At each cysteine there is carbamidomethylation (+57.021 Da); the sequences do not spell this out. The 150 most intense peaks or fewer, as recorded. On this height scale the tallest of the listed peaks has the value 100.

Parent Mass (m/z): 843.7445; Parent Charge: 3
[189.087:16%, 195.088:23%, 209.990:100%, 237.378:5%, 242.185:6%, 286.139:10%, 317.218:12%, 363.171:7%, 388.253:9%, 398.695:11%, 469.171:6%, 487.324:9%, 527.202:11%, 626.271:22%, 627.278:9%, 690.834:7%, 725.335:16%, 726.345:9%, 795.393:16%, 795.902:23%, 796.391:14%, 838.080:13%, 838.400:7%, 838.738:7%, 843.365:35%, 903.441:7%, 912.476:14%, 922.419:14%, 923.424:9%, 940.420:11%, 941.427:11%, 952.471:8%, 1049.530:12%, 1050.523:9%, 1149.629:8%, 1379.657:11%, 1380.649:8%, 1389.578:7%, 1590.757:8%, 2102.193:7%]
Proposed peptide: HGTCAVVAGSPISNEHDYFVAGLK 0.99
Modified residues: only the fixed ones | Calculated mass: 2528.2118 Da | Bonds covered: 12 of 23 | From protein: Ribonuclease T2 (DDB_G0295845, C7FZY2) | Protein's organism: Dictyostelium discoideum | Neutral mass: 2528.212 Da | Order not fixed by the main ion series: H1-G2, T3-A5, G9-S10, P11-I12, S13-E15, D17-F19, G22-K24
Ion assignments: 195.088 is b2 | 626.271 is b6 | 795.393 is y14^2+ | 725.335 is b7 | 912.476 is y8 | 922.419 is b10-H2O | 838.080 is prec-NH3^3+ | 1049.530 is y9 | 317.218 is y3 | 940.420 is b10 | 398.695 is b8^2+ | 527.202 is b5 | 1379.657 is y12 | 941.427 is b10 iso1 | 923.424 is b10-H2O iso1 | 627.278 is b6 iso1 | 726.345 is b7 iso1 | 388.253 is y4 | 487.324 is y5 | 952.471 is y18^2+ | 1380.649 is y12 iso1 | 363.171 is b7^2+ | 242.185 is y2-H2O

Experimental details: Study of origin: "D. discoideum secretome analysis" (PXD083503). Material from Dictyostelium discoideum was analysed. Sample details: material: culture supernatant (secretome); treatment: starvation; time: 6 h; medium: phosphate buffer-sorbitol with 100 µM CaCl2. Proteins were proteolysed with trypsin. Measured on Q Exactive.